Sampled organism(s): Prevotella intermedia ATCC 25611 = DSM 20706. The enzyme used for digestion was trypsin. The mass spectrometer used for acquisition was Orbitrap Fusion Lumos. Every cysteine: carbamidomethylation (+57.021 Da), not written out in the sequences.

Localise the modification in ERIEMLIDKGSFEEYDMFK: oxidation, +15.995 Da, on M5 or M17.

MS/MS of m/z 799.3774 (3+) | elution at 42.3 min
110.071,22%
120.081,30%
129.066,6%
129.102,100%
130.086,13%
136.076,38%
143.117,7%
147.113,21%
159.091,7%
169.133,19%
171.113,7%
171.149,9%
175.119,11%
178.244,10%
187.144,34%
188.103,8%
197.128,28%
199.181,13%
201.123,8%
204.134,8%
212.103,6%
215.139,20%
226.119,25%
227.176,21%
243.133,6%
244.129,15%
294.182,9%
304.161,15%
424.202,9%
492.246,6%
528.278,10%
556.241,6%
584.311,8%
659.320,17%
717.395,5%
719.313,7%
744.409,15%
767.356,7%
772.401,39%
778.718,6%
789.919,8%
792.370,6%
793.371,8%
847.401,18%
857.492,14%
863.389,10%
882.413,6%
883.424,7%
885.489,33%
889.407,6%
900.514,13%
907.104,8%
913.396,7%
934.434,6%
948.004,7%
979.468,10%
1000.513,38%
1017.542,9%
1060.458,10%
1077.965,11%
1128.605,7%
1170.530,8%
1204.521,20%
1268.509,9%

Modified at M17: ERIEMLIDKGSFEEYDM(+15.99)FK. Checked against b(6) at 772.401, b(7) at 885.489 and b(8) at 1000.513: M17 fits, no fit for M5.

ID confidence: almost certain
Identified fragments:
  120.081 F immonium
  129.102 y(1)-H2O
  130.086 y(1)-NH3
  136.076 Y immonium
  147.113 y(1)
  294.182 y(2)
  492.246 b(8)-NH3²⁺
  528.278 b(4)
  556.241 y(4)
  584.311 b(10)-H2O²⁺
  659.320 b(5)
  719.313 y(5)
  744.409 a(6)
  772.401 b(6)
  793.371 prec-H2O³⁺
  857.492 a(7)
  885.489 b(7)
  913.396 y(7)-CH4SO
  1000.513 b(8)
  1060.458 y(8)-CH4SO
  1128.605 b(9)
  1204.521 y(10)-CH4SO
  1268.509 y(10)